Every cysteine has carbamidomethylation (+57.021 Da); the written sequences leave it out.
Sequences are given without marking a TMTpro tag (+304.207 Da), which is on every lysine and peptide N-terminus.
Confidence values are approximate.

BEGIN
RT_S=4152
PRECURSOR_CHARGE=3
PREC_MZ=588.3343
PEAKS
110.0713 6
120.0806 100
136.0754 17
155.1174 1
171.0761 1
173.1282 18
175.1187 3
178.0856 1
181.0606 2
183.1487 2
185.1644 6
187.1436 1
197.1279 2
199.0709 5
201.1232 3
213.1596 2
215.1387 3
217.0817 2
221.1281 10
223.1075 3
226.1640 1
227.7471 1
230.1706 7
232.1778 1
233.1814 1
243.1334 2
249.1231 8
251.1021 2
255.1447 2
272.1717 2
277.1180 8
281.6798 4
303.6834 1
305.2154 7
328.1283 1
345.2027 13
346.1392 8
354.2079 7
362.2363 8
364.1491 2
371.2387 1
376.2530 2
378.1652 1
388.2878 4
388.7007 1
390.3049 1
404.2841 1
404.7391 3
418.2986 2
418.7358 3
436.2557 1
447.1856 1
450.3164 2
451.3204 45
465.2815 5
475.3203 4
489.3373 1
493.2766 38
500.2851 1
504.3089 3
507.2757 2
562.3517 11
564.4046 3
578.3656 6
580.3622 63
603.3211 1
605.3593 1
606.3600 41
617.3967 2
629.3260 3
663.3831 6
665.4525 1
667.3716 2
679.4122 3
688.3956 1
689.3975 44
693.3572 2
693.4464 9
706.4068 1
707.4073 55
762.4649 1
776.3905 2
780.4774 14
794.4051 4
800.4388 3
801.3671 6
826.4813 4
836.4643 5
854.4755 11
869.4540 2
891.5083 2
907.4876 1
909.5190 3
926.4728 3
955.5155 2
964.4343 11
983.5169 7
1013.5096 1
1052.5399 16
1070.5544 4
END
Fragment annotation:
mz,ion
120.0806,F immonium
580.3622,y2
707.4073,b4
451.3204,y1
689.3975,b4-H2O
606.3600,b3
493.2766,b2
173.1282,internal SI-CO
1052.5399,b7-H2O
780.4774,y4
854.4755,b5
562.3517,y2-H2O
221.1281,internal TF-CO
693.4464,y3
346.1392,internal FES-H2O
362.2363,b1
277.1180,internal FE
249.1231,internal TF
305.2154,intact tag
983.5169,b6
578.3656,a3
199.0709,internal ES-H2O
465.2815,a2
836.4643,b5-H2O
1070.5544,b7
281.6798,y2-H2O 2+
826.4813,a5
201.1232,internal SI
215.1387,internal IT
679.4122,a4
909.5190,y5
197.1279,internal IT-H2O
891.5083,y5-H2O
243.1334,internal IE
217.0817,internal ES
364.1491,internal FES
378.1652,internal TFE
762.4649,y4-H2O
187.1436,internal IT-CO
226.1640,y1 2+
Possible sequences:
1) GMITFESIEK [99%]
Formula: C67[13C]14H133N13[15N]4O23S
Monoisotopic mass: 1761.9832 Da
Share of listed intensity explained: 76%
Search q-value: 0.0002
From protein: Plasminogen receptor (KT) (PLGRKT, Q9HBL7)
Organism: Homo sapiens
Precursor neutral mass: 1761.981 Da
Order not shown by the fragments: none

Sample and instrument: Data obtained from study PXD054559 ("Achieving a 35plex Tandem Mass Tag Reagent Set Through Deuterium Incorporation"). Species of origin: Homo sapiens. Experimental condition: material: cells. The peptides come from proteins digested with trypsin. Fragmented by HCD.